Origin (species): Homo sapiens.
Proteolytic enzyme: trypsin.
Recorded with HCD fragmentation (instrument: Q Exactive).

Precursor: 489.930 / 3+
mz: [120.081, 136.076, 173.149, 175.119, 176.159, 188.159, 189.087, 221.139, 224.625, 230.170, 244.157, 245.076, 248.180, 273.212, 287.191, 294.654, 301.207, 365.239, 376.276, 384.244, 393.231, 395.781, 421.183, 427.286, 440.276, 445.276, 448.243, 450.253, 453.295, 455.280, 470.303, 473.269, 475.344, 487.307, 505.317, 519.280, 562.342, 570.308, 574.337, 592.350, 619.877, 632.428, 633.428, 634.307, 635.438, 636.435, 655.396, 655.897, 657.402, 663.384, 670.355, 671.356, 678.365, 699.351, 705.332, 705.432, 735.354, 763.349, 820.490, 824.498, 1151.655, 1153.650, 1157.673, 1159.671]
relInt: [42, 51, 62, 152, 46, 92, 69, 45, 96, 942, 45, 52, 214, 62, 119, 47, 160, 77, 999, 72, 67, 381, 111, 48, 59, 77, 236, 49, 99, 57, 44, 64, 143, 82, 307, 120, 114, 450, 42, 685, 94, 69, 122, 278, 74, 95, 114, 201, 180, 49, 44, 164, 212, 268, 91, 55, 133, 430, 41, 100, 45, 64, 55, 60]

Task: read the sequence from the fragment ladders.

With m/z 489.930 and charge 3+, the precursor has a neutral mass of 1466.768 Da.

Take water plus a proton (19.018) as the start and read the y series from the C-terminus:
y1 376.276: +357.258 = K(+229.16)
y2 505.317: +129.041 = E
y3 592.350: +87.033 = S
y4 705.432: +113.082 = L/I
Delta (MH+ - last y): 762.34 = residues not identified by this step

b-ion ladder, read starting at the N-terminus, from a single proton (1.007):
b1 301.207: +300.200 = A with the terminal +229.16
b2 448.243: +147.036 = M(+15.99)
b3 519.280: +71.037 = A
b4 634.307: +115.027 = D
b5 763.349: +129.042 = E

The spectrum is assigned to [TMT6plex]-AM[Oxidation]ADELSEK[TMT6plex], calculated mass 1466.769 Da. The ladders do not distinguish L from I.

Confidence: 99%
Peaks accounted for:
230.170 whole tag
244.157 y2-H2O²⁺
273.212 a1
301.207 b1
376.276 y1
384.244 b2-CH4SO
448.243 b2
455.280 b3-CH4SO
487.307 y2-H2O
505.317 y2
519.280 b3
570.308 b4-CH4SO
574.337 y3-H2O
592.350 y3
634.307 b4
699.351 b5-CH4SO
705.432 y4
735.354 a5
763.349 b5